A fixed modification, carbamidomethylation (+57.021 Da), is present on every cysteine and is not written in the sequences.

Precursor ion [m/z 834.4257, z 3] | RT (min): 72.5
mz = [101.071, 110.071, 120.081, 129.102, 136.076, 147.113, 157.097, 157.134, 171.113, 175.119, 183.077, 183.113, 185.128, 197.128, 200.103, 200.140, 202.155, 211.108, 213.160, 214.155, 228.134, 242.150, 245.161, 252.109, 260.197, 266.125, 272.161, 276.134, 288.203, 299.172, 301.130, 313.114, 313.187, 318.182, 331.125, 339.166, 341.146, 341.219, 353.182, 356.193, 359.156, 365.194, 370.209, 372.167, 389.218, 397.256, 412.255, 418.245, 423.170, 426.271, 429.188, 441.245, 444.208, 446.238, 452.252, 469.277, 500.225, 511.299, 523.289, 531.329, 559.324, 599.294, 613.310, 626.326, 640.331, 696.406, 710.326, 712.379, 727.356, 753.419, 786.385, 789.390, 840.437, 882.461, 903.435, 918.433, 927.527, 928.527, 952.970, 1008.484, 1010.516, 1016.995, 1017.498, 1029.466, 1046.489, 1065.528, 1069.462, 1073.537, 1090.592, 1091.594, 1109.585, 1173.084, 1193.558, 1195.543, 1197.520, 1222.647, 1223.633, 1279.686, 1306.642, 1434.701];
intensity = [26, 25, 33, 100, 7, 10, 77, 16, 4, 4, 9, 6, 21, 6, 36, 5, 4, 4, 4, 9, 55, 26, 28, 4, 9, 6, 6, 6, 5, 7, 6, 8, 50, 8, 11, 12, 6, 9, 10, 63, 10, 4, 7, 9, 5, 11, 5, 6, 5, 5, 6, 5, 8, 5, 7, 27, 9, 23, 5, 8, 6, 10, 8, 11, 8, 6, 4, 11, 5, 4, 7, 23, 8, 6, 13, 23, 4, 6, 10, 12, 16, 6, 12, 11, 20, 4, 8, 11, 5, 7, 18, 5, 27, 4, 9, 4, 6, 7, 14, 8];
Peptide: [+43.0058]-LAQLQVAYHQLFQEYDNHIK [near certain, 99%]
PTMs: carbamylation on the N-terminus
Calculated mass: 2500.2499 Da
Precursor mass error: +2.1 ppm
Bonds covered: 18 of 19
Fragment matches: 101.071 -> imm Q, 110.071 -> imm H, 120.081 -> imm F, 129.102 -> a1, 136.076 -> imm Y, 147.113 -> y1, 157.097 -> b1, 171.113 -> int(VA), 200.103 -> int(AQ), 200.140 -> a2, 214.155 -> int(QL-CO), 228.134 -> b2, 242.150 -> int(QL), 252.109 -> int(NH), 260.197 -> y2, 266.125 -> int(HQ), 276.134 -> int(FQ), 299.172 -> int(QVA), 301.130 -> int(YH), 313.187 -> int(AQL), 339.166 -> b3-NH3, 341.219 -> int(LQV), 356.193 -> b3, 365.194 -> int(NHI), 370.209 -> int(QLQ), 372.167 -> int(AYH), 389.218 -> int(QLF), 397.256 -> y3, 412.255 -> int(LQVA), 429.188 -> int(YHQ), 441.245 -> int(AQLQ), 452.252 -> b4-NH3, 469.277 -> b4, 500.225 -> int(AYHQ), 511.299 -> y4, 626.326 -> y5, 696.406 -> b6, 786.385 -> y12^2+, 789.390 -> y6, 903.435 -> y14^2+, 918.433 -> y7, 952.970 -> y15^2+, 1008.484 -> y16-NH3^2+, 1016.995 -> y16^2+, 1017.498 -> y16^2+ M+1, 1029.466 -> y8-NH3, 1046.489 -> y8, 1073.537 -> y17^2+, 1173.084 -> y19^2+, 1193.558 -> y9, 1306.642 -> y10, 1434.701 -> y11

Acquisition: Taxonomy: Homo sapiens. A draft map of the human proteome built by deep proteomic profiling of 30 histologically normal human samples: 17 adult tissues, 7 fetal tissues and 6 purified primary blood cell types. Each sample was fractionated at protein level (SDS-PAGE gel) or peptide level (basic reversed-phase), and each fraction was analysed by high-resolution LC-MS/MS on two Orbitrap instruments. Recorded for this sample: clinical group: histologically normal; time: adult; material: CD4+ T cells; extract: basic reversed-phase peptide fractionation; method: basic reversed-phase fractionation, LTQ Orbitrap Velos; fraction: 02. Cleavage enzyme: trypsin. Fragmentation method: HCD.